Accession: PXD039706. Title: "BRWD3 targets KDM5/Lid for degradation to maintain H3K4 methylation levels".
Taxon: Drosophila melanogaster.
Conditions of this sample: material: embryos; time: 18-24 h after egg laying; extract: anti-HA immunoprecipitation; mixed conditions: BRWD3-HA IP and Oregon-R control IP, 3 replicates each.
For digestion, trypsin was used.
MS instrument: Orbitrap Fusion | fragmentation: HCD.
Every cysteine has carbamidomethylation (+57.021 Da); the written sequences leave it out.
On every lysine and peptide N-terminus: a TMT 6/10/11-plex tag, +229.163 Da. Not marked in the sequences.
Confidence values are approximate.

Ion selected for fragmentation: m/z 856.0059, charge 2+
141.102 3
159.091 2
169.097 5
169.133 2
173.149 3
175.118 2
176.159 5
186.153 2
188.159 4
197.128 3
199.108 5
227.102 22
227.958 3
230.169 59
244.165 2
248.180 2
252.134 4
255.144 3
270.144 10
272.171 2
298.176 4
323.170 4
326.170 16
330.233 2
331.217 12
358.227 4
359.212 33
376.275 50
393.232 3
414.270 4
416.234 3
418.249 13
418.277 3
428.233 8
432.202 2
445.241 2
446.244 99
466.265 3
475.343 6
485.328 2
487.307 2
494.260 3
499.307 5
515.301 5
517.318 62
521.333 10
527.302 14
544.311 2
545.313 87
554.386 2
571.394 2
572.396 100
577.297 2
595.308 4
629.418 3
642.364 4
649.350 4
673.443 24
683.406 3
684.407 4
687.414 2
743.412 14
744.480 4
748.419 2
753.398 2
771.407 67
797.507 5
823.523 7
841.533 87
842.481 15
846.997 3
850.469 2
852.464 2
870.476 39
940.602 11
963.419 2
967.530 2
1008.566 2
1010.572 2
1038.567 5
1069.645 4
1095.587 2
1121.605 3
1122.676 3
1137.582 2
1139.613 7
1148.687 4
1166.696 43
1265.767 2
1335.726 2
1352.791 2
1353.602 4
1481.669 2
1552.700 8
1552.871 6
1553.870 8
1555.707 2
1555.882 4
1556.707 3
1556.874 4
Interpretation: ESVPEVPATPVK (0.99)
Modified residues: only the fixed ones
Monoisotopic mass: 1709.9969 Da
Precursor mass error: +0.2 ppm
Share of listed intensity explained: 85%
Bond coverage: 11 of 11
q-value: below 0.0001
Protein match: Ubiquitin carboxyl-terminal hydrolase (Usp14, Q9VKZ8)
Precursor neutral mass: 1709.997 Da
Order not fixed by the main ion series: none
Matched peaks: internal PA-CO = 141.102 | internal PA = 169.097 | internal VP-CO = 169.133 | internal VP = 197.128 | internal TP = 199.108 | internal PE = 227.102 | intact tag = 230.169 | internal PAT-H2O = 252.134 | internal PAT = 270.144 | internal TPV = 298.176 | internal VPE = 326.170 | a1 = 331.217 | b1 = 359.212 | y1 = 376.275 | a2 = 418.249 | b2-H2O = 428.233 | b2 = 446.244 | internal PATPV = 466.265 | y2 = 475.343 | internal PEVPA = 494.260 | a3 = 517.318 | b3-H2O = 527.302 | b3 = 545.313 | y3-H2O = 554.386 | y3 = 572.396 | internal PEVPAT = 595.308 | b4 = 642.364 | y4 = 673.443 | a5 = 743.412 | y5 = 744.480 | b5-H2O = 753.398 | b5 = 771.407 | y6-H2O = 823.523 | y6 = 841.533 | a6 = 842.481 | precursor-H2O++ = 846.997 | b6-H2O = 852.464 | b6 = 870.476 | y7 = 940.602 | b7 = 967.530 | a8 = 1010.572 | b8 = 1038.567 | y8 = 1069.645 | b9-H2O = 1121.605 | b9 = 1139.613 | y9-H2O = 1148.687 | y9 = 1166.696 | y10 = 1265.767 | b11 = 1335.726 | y11 = 1352.791